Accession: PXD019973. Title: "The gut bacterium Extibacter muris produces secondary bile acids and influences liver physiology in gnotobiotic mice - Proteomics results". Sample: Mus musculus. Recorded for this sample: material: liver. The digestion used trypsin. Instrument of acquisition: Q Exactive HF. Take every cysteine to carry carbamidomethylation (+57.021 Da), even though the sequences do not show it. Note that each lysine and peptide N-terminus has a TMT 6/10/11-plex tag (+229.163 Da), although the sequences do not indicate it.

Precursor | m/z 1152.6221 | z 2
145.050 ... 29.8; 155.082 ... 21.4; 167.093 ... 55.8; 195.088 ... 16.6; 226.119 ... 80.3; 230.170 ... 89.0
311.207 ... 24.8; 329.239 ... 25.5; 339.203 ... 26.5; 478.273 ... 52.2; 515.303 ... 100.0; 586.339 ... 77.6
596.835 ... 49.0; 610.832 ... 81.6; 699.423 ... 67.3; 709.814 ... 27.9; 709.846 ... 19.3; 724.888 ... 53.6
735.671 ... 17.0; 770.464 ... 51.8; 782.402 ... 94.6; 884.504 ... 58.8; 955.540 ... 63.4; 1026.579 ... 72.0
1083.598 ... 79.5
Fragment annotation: 155.08 PG internal, 167.09 GH-CO internal, 195.09 GH internal, 226.12 PGA internal, 230.17 tag ion, 329.24 b1, 339.20 LPGA internal, 515.30 b3, 586.34 b4, 610.83 b11^2, 699.42 b5, 724.89 b13^2, 770.46 b6, 782.40 b14^2, 884.50 b7, 955.54 b8, 1026.58 b9, 1083.60 b10
Rank 1: VADALANAAGHLDDLPGALSAL
Certainty: very strong, 99%
Formula: C98[13C]4H167N26[15N]O33
Calculated mass: 2303.2324 Da
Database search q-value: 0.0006
Stretches of unproven order: A2-D3, L12-D13, L15-L22